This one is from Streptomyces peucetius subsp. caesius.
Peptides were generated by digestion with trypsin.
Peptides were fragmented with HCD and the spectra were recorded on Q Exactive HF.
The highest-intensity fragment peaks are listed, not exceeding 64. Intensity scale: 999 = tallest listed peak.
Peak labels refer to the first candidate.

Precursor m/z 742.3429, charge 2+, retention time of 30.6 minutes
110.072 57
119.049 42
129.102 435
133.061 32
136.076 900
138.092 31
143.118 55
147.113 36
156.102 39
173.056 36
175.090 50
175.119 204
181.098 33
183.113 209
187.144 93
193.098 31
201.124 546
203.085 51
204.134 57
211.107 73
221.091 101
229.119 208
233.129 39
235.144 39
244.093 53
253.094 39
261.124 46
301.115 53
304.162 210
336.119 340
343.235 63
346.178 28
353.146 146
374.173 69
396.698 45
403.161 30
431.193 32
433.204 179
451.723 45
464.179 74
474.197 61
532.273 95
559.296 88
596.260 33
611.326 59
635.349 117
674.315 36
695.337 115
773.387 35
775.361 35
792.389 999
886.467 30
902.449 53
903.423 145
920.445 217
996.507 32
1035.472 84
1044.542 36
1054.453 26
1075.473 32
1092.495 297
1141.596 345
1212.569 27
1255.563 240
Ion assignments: y1 +R at 175.119; y2 +E at 304.162; y3 +E at 433.204; y4 +V at 532.273; y5 +Y at 695.337; y6 +P at 792.389; y6²⁺ at 396.698; y7 +Q at 920.445; y8 +D at 1035.472; y9 +G at 1092.495; y10 +Y at 1255.563; b2 +EV at 229.119; y6-NH3 at 775.361; y7-NH3 at 903.423; y7-H2O²⁺ at 451.723; y9-NH3 at 1075.473; b2-H2O at 211.107; b3-H2O at 374.173; b4-H2O at 431.193; a2 at 201.124; int(GD) at 173.056; int(YG-CO) at 193.098; int(YG) at 221.091; int(PY-CO) at 233.129; int(DQ) at 244.093; int(PY) at 261.124; int(GDQ) at 301.115; int(YGD) at 336.119; int(YGDQ) at 464.179; imm Y at 136.076
Possible sequences:
1. EVYGDQPYVEER	99%
Modifications: none
Precursor mass error: +5.8 ppm
Share of listed intensity explained: 69%
Backbone bonds with an ion: 10 of 11
Order taken from the database: E1-V2